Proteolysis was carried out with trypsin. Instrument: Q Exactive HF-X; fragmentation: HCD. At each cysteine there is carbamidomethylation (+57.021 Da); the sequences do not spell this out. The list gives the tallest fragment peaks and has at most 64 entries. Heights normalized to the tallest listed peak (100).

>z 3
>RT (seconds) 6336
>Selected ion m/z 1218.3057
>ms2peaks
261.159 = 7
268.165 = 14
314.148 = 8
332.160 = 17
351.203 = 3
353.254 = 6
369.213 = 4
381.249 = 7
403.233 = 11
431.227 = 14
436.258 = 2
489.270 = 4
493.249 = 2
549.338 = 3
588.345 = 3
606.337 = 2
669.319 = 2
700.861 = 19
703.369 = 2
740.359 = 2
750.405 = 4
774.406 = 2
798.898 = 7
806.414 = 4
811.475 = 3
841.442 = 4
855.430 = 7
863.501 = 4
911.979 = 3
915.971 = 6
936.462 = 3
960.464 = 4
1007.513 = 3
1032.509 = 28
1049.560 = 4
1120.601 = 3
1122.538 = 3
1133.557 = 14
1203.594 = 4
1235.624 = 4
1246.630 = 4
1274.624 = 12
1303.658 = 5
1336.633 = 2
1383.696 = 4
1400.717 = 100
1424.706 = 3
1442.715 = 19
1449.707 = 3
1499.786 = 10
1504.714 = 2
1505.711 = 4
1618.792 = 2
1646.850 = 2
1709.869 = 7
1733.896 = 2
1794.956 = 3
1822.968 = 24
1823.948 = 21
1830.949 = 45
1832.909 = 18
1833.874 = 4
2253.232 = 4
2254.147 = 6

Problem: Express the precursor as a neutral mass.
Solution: Result 3651.895 Da; calc: (m/z − 1.00728) × 3.

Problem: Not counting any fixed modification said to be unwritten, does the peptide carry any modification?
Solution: No, none.

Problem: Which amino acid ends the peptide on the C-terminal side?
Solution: Arginine, written R.

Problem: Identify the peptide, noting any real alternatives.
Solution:
1) LFLDVDAGEKDAPAPGLIPSFVPGLTPEAEIFNGR (0.99)

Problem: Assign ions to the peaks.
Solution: 261.159 = b2, 268.165 = internal PGL, 314.148 = internal PSF-H2O, 332.160 = internal PSF, 369.213 = internal PGLT, 381.249 = internal PGLI, 431.227 = internal PSFV, 436.258 = internal PAPGL, 489.270 = b4, 493.249 = y4, 549.338 = internal PAPGLI, 588.345 = b5, 606.337 = y5, 700.861 = y13²⁺, 703.369 = b6, 750.405 = y14²⁺, 774.406 = b7, 798.898 = b16²⁺, 806.414 = y7, 855.430 = b17²⁺, 911.979 = b18²⁺, 915.971 = y17²⁺, 960.464 = b9, 1032.509 = y9, 1133.557 = y10, 1203.594 = b11, 1246.630 = y11, 1274.624 = b12, 1303.658 = y12, 1383.696 = y13-NH3, 1400.717 = y13, 1424.706 = b14-H2O, 1442.715 = b14, 1499.786 = y14, 1646.850 = y15, 1709.869 = b17, 1733.896 = y16, 1794.956 = a18, 1822.968 = b18, 1830.949 = y17

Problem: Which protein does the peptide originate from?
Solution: CAB/ELIP/HLIP superfamily of protein (Esi_0256_0036, D7FTS3), residues 161 to 195.

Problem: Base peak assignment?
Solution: It is y13 at m/z 1400.717: the last 13 residues (PGLTPEAEIFNGR), charge 1+.

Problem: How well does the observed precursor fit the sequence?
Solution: Since the calculated m/z is 1218.3014, the error works out to +3.5 ppm.

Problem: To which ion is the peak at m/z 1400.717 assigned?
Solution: At m/z 1400.717 the ion is y13, which denotes the last 13 residues (PGLTPEAEIFNGR), charge 1+.